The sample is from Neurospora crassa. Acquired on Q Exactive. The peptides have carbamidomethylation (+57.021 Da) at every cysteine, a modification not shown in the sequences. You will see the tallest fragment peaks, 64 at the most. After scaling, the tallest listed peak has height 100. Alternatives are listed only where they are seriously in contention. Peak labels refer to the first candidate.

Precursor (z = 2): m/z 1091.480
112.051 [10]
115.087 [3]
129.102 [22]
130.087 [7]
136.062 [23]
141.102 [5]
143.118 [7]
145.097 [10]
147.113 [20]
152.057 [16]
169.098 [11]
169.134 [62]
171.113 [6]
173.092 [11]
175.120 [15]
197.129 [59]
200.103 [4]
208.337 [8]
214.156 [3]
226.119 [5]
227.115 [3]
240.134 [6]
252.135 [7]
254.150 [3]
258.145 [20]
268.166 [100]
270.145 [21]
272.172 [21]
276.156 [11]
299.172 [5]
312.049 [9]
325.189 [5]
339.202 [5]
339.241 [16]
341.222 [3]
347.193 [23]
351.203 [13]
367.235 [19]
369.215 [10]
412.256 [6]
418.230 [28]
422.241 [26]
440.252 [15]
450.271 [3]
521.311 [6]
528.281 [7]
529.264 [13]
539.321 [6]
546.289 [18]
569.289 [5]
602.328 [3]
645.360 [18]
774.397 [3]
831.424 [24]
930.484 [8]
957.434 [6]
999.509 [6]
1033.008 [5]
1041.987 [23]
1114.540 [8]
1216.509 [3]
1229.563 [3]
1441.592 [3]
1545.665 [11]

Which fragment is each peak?
y1 (147.113), y2 (276.156), y3 (347.193), y4 (418.230), y5 (546.289), y6 (645.360), y7 (774.397), y8 (831.424), y9 (930.484), y13 (1441.592), b2 (173.092), b3 (270.145), b4 (369.215), b5 (440.252), b6 (539.321), y1-H2O (129.102), y1-NH3 (130.087), y2-H2O (258.145), y5-H2O (528.281), y5-NH3 (529.264), y10-H3PO4 (999.509), y11-H3PO4 (1114.540), y12-H3PO4 (1229.563), y15-H3PO4 (1545.665), b3-H2O (252.135), b4-H2O (351.203), b5-H2O (422.241), b6-H2O (521.311), a2 (145.097), a4 (341.222), a5 (412.256), internal AP-CO (141.102), internal VA-CO (143.118), internal AP (169.098), internal PV-CO (169.134), internal VA (171.113), internal PV (197.129), internal QA (200.103), internal APV (268.166), internal VQA (299.172), internal APVA (339.202), internal PVAV (367.235), internal PVAVSD (569.289)

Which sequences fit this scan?
TAPVAVSDNDDS(ph)VGEVQAAEK [99%]

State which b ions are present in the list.
b2, b3, b4, b5 and b6.

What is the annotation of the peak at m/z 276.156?
The peak at m/z 276.156 is the ion y2, which here means the last 2 residues (EK), charge 1+.